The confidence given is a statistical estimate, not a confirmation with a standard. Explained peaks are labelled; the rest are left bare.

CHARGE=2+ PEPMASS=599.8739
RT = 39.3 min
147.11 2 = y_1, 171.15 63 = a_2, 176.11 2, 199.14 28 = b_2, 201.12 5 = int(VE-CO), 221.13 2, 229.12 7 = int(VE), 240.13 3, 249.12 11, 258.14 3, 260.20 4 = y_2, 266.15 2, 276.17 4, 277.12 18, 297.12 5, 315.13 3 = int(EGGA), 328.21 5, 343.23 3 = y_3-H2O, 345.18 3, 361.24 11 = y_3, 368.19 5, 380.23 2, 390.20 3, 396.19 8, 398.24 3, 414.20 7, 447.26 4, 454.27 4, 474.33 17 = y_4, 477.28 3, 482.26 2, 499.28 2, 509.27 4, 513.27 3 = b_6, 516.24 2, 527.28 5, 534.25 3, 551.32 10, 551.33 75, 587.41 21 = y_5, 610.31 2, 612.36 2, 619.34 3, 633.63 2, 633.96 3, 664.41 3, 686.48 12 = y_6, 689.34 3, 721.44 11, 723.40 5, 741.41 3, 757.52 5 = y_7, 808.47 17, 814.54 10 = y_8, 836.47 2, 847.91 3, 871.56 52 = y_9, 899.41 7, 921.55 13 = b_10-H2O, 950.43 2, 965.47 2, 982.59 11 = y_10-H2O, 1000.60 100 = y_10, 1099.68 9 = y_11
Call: VVEGGAVILTLK (99%)
Elemental formula: C55H99N13O16 | Monoisotopic mass: 1197.7333 Da | Error: -0.0 ppm | Intensity explained: 58% | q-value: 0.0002 | Observed mass: 1197.733 Da | Order not shown by the fragments: none

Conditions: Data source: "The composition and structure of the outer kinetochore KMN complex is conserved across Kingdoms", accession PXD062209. Taxonomy: Arabidopsis thaliana. Proteolysis: trypsin. The spectra were recorded on Q Exactive.